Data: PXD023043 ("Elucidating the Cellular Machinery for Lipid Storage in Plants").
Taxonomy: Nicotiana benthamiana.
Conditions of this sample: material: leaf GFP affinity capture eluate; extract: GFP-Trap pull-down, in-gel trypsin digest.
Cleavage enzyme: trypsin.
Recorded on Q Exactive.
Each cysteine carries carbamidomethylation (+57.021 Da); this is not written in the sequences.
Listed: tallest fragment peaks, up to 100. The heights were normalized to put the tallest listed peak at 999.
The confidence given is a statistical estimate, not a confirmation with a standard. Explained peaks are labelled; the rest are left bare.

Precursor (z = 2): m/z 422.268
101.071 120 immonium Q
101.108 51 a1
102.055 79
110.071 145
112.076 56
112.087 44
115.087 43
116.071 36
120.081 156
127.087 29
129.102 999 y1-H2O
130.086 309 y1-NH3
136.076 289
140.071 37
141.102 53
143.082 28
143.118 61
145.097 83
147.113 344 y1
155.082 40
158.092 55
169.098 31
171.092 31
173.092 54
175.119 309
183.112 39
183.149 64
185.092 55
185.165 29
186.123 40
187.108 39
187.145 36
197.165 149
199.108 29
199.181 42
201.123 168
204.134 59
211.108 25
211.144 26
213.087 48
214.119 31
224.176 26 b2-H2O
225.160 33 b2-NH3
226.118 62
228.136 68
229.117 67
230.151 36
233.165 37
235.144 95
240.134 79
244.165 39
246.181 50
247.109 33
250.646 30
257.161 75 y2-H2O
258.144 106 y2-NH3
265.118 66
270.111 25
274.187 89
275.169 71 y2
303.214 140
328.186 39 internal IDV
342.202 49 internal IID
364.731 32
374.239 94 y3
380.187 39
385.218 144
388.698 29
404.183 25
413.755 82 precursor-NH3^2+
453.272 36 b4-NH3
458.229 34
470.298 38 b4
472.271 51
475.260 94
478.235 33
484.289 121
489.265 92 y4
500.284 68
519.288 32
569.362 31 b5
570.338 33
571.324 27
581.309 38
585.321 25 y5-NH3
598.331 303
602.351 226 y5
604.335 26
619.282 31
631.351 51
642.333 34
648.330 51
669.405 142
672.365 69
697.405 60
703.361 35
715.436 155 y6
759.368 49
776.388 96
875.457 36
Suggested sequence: KIIDVQK
ID confidence: very strong, 99%
Modified residues: none; Formula: C38H70N10O11; Bonds covered: 6 of 6